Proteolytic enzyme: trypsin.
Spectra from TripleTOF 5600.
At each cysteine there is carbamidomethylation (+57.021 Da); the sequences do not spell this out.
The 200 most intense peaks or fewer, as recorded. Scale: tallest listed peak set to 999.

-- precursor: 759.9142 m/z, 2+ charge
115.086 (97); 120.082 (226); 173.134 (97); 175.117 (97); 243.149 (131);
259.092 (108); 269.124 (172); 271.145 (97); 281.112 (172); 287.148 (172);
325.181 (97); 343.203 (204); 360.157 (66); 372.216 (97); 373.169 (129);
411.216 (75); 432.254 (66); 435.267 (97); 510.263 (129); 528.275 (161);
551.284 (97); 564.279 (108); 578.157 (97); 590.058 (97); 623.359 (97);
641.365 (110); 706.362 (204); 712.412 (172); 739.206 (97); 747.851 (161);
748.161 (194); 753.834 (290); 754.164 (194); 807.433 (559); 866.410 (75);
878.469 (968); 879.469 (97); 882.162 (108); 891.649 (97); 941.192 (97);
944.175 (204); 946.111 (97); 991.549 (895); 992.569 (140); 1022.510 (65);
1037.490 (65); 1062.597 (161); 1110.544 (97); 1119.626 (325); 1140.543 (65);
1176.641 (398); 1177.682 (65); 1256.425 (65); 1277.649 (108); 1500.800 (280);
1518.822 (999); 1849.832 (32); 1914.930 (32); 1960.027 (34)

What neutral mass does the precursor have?
1517.814 Da, from (m/z − 1.00728) × 2.

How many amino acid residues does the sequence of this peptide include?
Length: 16 residues.

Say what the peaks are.
- 175.12: y1 +R
- 435.27: y3 +FL
- 807.43: y7
- 878.47: y8 +A
- 991.55: y9 +I
- 1062.60: y10 +A
- 1119.63: y11 +G
- 1176.64: y12 +G
- 343.20: b4
- 528.28: b7 +GGA
- 641.37: b8 +I
- 712.41: b9 +A
- 325.18: b4-H2O
- 510.26: b7-H2O
- 623.36: b8-H2O
- 1518.82: precursor
- 373.17: internal TAAE
- 120.08: F immonium
- 879.47: y8 iso1

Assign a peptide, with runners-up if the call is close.
GAITGGAIATAAEFLR
ID confidence: 0.99

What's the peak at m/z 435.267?
The m/z 435.267 peak is y3, meaning the last 3 residues (FLR), charge 1+.

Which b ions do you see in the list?
b4, b7, b8 and b9.

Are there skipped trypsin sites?
None present.